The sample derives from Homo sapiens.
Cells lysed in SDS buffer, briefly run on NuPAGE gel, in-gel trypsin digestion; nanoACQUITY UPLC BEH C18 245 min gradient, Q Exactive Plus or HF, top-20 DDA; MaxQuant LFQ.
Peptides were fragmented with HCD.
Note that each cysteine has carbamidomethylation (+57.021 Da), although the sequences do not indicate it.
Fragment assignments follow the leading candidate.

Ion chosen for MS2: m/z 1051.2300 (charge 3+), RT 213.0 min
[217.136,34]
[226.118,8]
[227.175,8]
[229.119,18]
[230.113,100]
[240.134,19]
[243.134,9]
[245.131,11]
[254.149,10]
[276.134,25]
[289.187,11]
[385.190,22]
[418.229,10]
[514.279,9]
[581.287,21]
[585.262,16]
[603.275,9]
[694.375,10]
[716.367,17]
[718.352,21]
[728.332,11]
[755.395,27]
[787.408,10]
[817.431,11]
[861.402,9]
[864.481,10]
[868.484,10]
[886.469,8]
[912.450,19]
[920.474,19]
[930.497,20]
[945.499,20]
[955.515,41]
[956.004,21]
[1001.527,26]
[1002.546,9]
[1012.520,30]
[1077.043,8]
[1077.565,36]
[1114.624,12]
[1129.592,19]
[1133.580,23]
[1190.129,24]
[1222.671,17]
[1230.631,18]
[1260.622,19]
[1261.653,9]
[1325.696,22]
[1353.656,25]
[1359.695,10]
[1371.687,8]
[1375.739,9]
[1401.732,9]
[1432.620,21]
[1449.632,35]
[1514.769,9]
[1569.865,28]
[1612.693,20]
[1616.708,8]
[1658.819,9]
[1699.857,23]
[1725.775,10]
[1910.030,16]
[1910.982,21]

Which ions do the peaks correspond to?
a2	217.136
b2	245.131
y3	289.187
b4-H2O	385.190
y4	418.229
y5	581.287
y6	694.375
b8-H2O	755.395
y8	864.481
b9-H2O	868.484
y18++	955.515
y19++	1012.520
y20++	1077.043
y10	1129.592
y21++	1133.580
y22++	1190.129
y11	1230.631
y25++	1325.696
y14	1514.769
y16	1699.857
y18	1910.030

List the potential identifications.
1. LMGTVGTLLLENPLGQNGLTHQGLLYEAAK	very strong, 99%

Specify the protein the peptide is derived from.
Isoleucine--tRNA ligase, cytoplasmic (IARS1, P41252), residues 1187 to 1216.

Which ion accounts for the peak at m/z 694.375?
What appears at m/z 694.375 is y6, namely the last 6 residues (LYEAAK), charge 1+.

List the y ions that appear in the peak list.
y3, y4, y5, y6, y8, y10, y11, y14, y16, y18, y19, y20, y21, y22 and y25.

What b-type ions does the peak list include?
b2.